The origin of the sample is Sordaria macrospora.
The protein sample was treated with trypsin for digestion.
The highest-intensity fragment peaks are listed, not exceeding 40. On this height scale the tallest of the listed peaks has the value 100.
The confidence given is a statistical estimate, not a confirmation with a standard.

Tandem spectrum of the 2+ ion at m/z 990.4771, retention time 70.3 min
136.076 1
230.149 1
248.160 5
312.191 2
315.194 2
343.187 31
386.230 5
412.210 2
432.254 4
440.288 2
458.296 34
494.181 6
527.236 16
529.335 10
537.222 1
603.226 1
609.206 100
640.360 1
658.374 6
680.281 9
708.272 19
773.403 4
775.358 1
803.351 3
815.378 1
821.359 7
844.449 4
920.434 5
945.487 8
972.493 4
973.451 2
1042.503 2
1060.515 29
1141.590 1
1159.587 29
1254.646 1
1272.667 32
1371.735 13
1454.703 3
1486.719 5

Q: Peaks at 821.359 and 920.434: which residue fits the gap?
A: For a gap of 99.075, the match is valine (V), with residue mass 99.068.

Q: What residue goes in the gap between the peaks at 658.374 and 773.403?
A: The gap is 115.029, which matches aspartate (D), residue mass 115.027.

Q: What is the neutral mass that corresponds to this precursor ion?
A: Computed: 1978.940 Da. Method: (m/z − 1.00728) × 2.

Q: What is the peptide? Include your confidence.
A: RWC(+47.98)DVLVDTADEAPLTK
Reliability: 0.90

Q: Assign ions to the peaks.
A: y2-H2O at 230.15; y2 at 248.16; internal PLT at 312.19; a2 at 315.19; b2 at 343.19; y4-H2O at 440.29; y4 at 458.30; b3 at 494.18; y5 at 529.34; b4 at 609.21; y6-H2O at 640.36; y6 at 658.37; a5 at 680.28; b5 at 708.27; y7 at 773.40; b6-H2O at 803.35; b6 at 821.36; b7 at 920.43; y9 at 945.49; y10-H2O at 1042.50; y10 at 1060.52; y11 at 1159.59; y12-H2O at 1254.65; y12 at 1272.67; y13 at 1371.74

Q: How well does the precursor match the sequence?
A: +4.6 ppm, based on a calculated m/z of 990.4726.